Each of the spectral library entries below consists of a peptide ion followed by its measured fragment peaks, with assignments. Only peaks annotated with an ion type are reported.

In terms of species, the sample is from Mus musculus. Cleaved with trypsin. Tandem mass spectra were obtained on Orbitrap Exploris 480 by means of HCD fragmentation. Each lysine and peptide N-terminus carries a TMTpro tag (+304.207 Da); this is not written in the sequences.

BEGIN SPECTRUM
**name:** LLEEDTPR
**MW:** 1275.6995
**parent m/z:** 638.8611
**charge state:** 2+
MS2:
1. 158.0932[0.112] (y1-NH3)
2. 175.1198[0.471] (y1)
3. 255.1466[0.480] (y2-NH3)
4. 272.1733[0.299] (y2)
5. 305.2159[0.114] (intact tag)
6. 355.2107[0.102] (y3-H2O)
7. 373.2213[1.000] (y3)
8. 418.3007[0.253] (b1)
9. 488.2481[0.202] (y4)
10. 531.3861[0.111] (b2)
11. 617.2922[0.168] (y5)
12. 629.8567[0.058] (precursor-H2O^2+)
13. 660.4285[0.204] (b3)
14. 789.4738[0.076] (b4)
15. 859.4201[0.143] (y7)
16. 904.5010[0.506] (b5)
17. 1005.5464[0.069] (b6)
END SPECTRUM
ID confidence: almost certain, 99%

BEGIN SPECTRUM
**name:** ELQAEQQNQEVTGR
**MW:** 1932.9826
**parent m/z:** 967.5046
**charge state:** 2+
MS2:
1. 333.1899[0.289] (y3)
2. 432.2603[0.256] (y4)
3. 434.2599[1.000] (b1)
4. 547.3453[0.189] (b2)
5. 647.4053[0.177] (a3)
6. 675.4037[0.672] (b3)
7. 746.4409[0.230] (b4)
8. 875.4894[0.385] (b5)
9. 958.9984[0.462] (precursor-NH3^2+)
10. 1059.5255[0.443] (y9)
11. 1188.5651[0.453] (y10)
12. 1259.6057[0.614] (y11)
13. 1387.6660[0.364] (y12)
14. 1500.7526[0.591] (y13)
END SPECTRUM
ID confidence: almost certain, 99%

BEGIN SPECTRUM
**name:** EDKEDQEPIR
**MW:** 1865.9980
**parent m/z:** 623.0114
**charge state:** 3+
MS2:
1. 175.1202[0.837] (y1)
2. 305.2167[0.268] (intact tag)
3. 368.2318[0.232] (y3-NH3)
4. 385.2584[0.590] (y3)
5. 434.2593[0.136] (b1)
6. 549.2881[0.195] (b2)
7. 555.8222[0.138] (b4^2+)
8. 613.3350[0.275] (b5^2+)
9. 642.3608[1.000] (y5)
10. 659.8737[0.160] (y8^2+)
11. 741.8862[0.236] (b7^2+)
12. 757.3889[0.212] (y6)
END SPECTRUM
ID confidence: almost certain, 99%

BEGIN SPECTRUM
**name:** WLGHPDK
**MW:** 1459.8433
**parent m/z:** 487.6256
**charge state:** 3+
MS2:
1. 159.0927[0.047] (W immonium)
2. 167.0938[0.130] (int GH-CO)
3. 185.0934[0.082] (int PD-CO)
4. 195.0889[0.060] (int GH)
5. 213.0886[0.054] (int PD)
6. 235.1205[0.025] (int HP)
7. 305.2155[0.170] (intact tag)
8. 308.1740[0.027] (int LGH)
9. 332.2056[0.268] (y3^2+)
10. 391.7314[0.035] (y4-H2O^2+)
11. 399.7367[0.025] (b4^2+)
12. 400.7361[0.039] (y4^2+)
13. 451.3228[0.494] (y1)
14. 463.3018[0.168] (a1)
15. 485.7883[0.027] (y6^2+)
16. 491.2969[0.503] (b1)
17. 505.7753[0.020] (b6^2+)
18. 548.3409[0.021] (y2-H2O)
19. 549.3223[0.020] (y2-NH3)
20. 566.3509[0.663] (y2)
21. 576.3873[0.048] (a2)
22. 604.3820[0.349] (b2)
23. 633.4093[0.027] (a3)
24. 661.4037[1.000] (b3)
25. 663.4044[0.952] (y3)
26. 770.4685[0.213] (a4)
27. 798.4640[0.123] (b4)
28. 857.4871[0.035] (y5)
END SPECTRUM
ID confidence: almost certain, 99%